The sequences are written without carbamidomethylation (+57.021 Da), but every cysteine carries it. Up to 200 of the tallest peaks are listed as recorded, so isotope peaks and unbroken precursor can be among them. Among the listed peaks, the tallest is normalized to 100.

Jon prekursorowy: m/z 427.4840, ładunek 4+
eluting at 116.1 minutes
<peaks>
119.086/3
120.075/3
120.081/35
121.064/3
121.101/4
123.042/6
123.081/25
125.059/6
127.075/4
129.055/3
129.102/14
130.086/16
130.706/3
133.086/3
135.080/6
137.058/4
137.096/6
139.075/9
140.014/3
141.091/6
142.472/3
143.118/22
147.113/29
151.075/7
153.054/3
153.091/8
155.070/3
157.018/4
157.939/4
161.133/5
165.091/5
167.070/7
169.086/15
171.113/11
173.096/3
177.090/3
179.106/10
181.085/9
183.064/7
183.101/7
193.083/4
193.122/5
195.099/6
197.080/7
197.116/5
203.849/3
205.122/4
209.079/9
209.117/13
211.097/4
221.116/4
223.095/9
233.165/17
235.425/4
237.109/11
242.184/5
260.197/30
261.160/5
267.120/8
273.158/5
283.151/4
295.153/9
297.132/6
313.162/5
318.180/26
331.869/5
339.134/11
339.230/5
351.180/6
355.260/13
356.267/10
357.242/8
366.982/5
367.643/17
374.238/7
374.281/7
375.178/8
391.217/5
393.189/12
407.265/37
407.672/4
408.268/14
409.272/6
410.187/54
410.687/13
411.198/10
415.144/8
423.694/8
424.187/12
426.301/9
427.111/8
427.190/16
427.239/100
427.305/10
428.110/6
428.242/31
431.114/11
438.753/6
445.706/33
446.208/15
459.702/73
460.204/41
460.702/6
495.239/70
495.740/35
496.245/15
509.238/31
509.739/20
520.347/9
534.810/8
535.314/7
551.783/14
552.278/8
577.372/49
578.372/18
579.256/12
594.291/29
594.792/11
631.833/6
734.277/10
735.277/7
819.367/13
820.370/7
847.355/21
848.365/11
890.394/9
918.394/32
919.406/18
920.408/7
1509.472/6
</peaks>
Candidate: AVQQPDGLAVLGIFLK and a calcium ion in place of two protons (+37.947 Da), position not fixed by the fragments
ID confidence: high, 90%
Protein match: Carbonic anhydrase 2 (Ca2, P00920)
Protein's organism: Mus musculus
Observed mass: 1705.907 Da
Labelled peaks:
120.081: immonium F
129.102: y1-H2O+
130.086: y1-NH3+
143.118: a2+
147.113: y1+
171.113: b2+
242.184: y2-H2O+
260.197: y2+
318.180: internal GIF
407.265: y3+
408.268: y3+ 13C
409.272: y3+ 13C2
520.347: y4+
577.372: y5+
578.372: y5+ 13C
734.277: b7+
735.277: b7+ 13C
819.367: a8+
820.370: a8+ 13C
847.355: b8+
848.365: b8+ 13C
918.394: b9+

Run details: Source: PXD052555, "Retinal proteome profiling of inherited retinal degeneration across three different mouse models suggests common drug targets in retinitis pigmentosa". The sample was sourced from Mus musculus. Sample conditions: material: retina; genotype: wild type; health: healthy; time: postnatal day 38; setting: dark rearing to postnatal day 28, then cyclic light rearing for 9 days; sex: female. The proteins underwent trypsin digestion. Mass spectrometer Q Exactive, fragmentation HCD.